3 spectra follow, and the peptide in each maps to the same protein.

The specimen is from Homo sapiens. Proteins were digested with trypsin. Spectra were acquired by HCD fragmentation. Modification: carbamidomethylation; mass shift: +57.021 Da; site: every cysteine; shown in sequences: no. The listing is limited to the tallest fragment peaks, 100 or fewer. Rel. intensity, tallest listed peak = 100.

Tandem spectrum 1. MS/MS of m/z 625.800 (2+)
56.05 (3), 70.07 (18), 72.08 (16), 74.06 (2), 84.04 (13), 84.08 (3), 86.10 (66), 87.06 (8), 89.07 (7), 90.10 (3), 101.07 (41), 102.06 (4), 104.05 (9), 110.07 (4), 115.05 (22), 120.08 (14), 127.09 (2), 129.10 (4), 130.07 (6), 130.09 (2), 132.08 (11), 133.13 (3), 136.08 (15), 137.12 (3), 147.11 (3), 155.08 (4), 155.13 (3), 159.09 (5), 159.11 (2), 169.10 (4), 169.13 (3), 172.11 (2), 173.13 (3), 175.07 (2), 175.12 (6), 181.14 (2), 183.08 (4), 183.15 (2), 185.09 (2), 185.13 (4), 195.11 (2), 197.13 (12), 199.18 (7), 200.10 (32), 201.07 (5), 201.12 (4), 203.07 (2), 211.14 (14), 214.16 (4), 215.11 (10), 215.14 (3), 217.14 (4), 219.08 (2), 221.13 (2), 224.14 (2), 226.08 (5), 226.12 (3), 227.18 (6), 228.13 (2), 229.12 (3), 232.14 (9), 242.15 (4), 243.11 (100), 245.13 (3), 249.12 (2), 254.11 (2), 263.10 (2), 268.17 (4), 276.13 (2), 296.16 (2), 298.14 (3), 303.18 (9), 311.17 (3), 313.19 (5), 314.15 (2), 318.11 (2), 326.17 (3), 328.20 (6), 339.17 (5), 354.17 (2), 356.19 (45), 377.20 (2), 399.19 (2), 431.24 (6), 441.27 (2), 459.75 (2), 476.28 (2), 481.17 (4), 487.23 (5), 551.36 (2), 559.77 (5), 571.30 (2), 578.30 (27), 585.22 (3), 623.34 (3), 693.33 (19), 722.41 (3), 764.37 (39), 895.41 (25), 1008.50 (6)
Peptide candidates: {"[Carbamyl]-AQLMADFQAGR": 0.99}
Ion assignments:
* 175.12 = y1
* 232.14 = y2
* 303.18 = y3
* 431.24 = y4
* 578.30 = y5
* 693.33 = y6
* 764.37 = y7
* 895.41 = y8
* 1008.50 = y9
* 115.05 = b1
* 243.11 = b2
* 356.19 = b3
* 487.23 = b4
* 559.77 = y10-H2O++
* 226.08 = b2-NH3
* 339.17 = b3-NH3
* 87.06 = a1
* 215.11 = a2
* 328.20 = a3
* 172.11 = internal QA-CO
* 200.10 = internal QA
* 214.16 = internal QL-CO
* 217.14 = internal LM-CO
* 242.15 = internal QL
* 245.13 = internal LM
* 263.10 = internal DF
* 276.13 = internal FQ
* 318.11 = internal MAD
* 84.04 = Imm-Q-NH3
* 86.10 = Imm-L/I
* 101.07 = Imm-Q
* 104.05 = Imm-M
* 120.08 = Imm-F

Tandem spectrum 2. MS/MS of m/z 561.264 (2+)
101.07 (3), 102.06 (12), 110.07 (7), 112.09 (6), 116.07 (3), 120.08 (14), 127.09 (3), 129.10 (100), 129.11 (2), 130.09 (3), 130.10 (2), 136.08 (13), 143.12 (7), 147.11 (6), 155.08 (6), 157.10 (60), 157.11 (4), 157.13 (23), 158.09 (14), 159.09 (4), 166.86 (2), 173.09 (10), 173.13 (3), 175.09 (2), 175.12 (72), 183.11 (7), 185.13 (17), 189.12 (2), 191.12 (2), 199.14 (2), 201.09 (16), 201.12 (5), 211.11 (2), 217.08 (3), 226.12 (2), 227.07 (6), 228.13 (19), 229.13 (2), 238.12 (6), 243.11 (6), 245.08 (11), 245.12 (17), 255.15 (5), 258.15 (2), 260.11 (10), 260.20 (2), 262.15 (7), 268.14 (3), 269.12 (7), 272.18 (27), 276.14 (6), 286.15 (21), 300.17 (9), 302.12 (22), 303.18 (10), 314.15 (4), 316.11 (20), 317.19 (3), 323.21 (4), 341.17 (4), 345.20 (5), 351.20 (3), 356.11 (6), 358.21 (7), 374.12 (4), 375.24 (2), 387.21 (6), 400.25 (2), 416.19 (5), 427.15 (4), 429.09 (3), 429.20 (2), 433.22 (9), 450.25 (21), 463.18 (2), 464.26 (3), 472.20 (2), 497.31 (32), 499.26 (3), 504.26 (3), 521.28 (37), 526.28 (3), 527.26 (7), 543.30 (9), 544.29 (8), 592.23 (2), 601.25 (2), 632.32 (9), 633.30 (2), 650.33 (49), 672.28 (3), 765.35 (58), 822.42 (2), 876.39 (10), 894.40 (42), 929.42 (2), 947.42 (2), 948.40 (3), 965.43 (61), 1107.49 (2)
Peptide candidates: {"[Carbamyl]-LAEDEAFQR": 0.99}
Ion assignments:
* 175.12 = y1
* 303.18 = y2
* 450.25 = y3
* 521.28 = y4
* 650.33 = y5
* 765.35 = y6
* 894.40 = y7
* 965.43 = y8
* 157.10 = b1
* 228.13 = b2
* 472.20 = b4
* 601.25 = b5
* 672.28 = b6
* 157.11 = y1-H2O
* 158.09 = y1-NH3
* 286.15 = y2-NH3
* 433.22 = y3-NH3
* 504.26 = y4-NH3
* 632.32 = y5-H2O
* 633.30 = y5-NH3
* 876.39 = y7-H2O
* 948.40 = y8-NH3
* 129.10 = a1
* 173.09 = internal AE-CO
* 201.09 = internal AE
* 217.08 = internal ED-CO
* 227.07 = internal ED-H2O
* 245.08 = internal ED
* 276.14 = internal FQ
* 316.11 = internal AED
* 356.11 = internal EDE-H2O
* 374.12 = internal EDE
* 463.18 = internal DEAF
* 101.07 = Imm-Q
* 102.06 = Imm-E
* 112.09 = Imm-R-NH3
* 120.08 = Imm-F
* 129.11 = Imm-R

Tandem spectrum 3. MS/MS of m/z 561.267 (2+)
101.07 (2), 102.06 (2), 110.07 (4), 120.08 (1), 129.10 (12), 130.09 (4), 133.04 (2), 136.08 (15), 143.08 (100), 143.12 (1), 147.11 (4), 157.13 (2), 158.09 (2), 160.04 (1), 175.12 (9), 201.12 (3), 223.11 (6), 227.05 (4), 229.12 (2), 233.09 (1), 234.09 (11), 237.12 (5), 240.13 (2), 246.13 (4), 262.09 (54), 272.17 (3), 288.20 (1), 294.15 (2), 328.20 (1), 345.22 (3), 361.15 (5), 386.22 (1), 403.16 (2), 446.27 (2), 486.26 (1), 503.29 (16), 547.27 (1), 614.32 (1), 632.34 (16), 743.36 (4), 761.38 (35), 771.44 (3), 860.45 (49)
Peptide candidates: {"[Carbamyl]-SMVEEGTGLR": 0.99}
Ion assignments:
* 175.12 = y1
* 288.20 = y2
* 345.22 = y3
* 446.27 = y4
* 503.29 = y5
* 632.34 = y6
* 761.38 = y7
* 860.45 = y8
* 262.09 = b2
* 361.15 = b3
* 158.09 = y1-NH3
* 328.20 = y3-NH3
* 486.26 = y5-NH3
* 614.32 = y6-H2O
* 743.36 = y7-H2O
* 234.09 = a2
* 201.12 = internal VE-CO
* 229.12 = internal VE
* 102.06 = Imm-E

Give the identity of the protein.
Plectin (PLEC, Q15149).